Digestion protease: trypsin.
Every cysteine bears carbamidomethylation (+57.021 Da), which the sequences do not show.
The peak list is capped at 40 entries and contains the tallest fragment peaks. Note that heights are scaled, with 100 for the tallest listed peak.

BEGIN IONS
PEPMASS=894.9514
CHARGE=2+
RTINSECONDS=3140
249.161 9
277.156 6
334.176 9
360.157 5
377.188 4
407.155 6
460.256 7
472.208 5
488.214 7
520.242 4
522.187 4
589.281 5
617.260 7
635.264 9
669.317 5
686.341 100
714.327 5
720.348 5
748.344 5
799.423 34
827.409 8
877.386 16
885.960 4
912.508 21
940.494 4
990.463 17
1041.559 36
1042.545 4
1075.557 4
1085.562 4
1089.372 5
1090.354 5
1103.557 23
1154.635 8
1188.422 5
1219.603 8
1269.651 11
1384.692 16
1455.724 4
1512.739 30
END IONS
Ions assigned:
* 460.256 = y4
* 589.281 = y5 +E
* 686.341 = y6 +P
* 799.423 = y7 +L
* 912.508 = y8 +L
* 1041.559 = y9 +E
* 1154.635 = y10 +I
* 1269.651 = y11 +D
* 1384.692 = y12 +D
* 1455.724 = y13 +A
* 1512.739 = y14 +G
* 277.156 = b2 +IY
* 334.176 = b3 +G
* 520.242 = b5 +AD
* 635.264 = b6 +D
* 748.344 = b7 +I
* 877.386 = b8 +E
* 990.463 = b9 +L
* 1103.557 = b10 +L
* 669.317 = y6-NH3
* 617.260 = b6-H2O
* 1085.562 = b10-H2O
* 249.161 = a2
* 720.348 = a7
* 1075.557 = a10
* 885.960 = parent-H2O²⁺
* 407.155 = int(YGAD)
Plausible peptides:
1) IYGADDIELLPEAQNK, 99%
PTMs: none | Chemical formula: C79H125N19O28 | Theoretical neutral mass: 1787.8941 Da | Error: -3.3 ppm | Explained intensity: 86% | Bond coverage: 11 of 15 | Neutral mass: 1787.888 Da